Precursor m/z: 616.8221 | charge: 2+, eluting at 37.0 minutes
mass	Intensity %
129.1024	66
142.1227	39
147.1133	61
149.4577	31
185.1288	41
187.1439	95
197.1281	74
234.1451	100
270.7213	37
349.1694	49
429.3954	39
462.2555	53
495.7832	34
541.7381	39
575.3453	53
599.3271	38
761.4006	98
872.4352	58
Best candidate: LTEQGEIIN(deam)SK [0.99]
Calculated mass: 1231.6296 Da | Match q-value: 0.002 | From protein: Phosphoenolpyruvate carboxylase (ppc, Q1LJQ3) | Taxon: Cupriavidus metallidurans | Observed mass: 1231.630 Da | Order taken from the database: L1-Q4, G5-E6
Ion assignments: 147.1133 y1 +K; 234.1451 y2 +S; 349.1694 y3 +N(deam); 462.2555 y4 +I; 575.3453 y5 +I; 761.4006 y7 +GE; 129.1024 y1-H2O; 872.4352 y8-NH3; 197.1281 b2-H2O; 187.1439 a2

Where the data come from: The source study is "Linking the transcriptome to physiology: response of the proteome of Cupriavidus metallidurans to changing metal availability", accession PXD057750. Origin (species): Cupriavidus metallidurans CH34. Recorded for this sample: medium: Tris-buffered mineral salt medium with sodium gluconate. The enzyme used for digestion was trypsin. Acquired on Orbitrap Exploris 480 with HCD.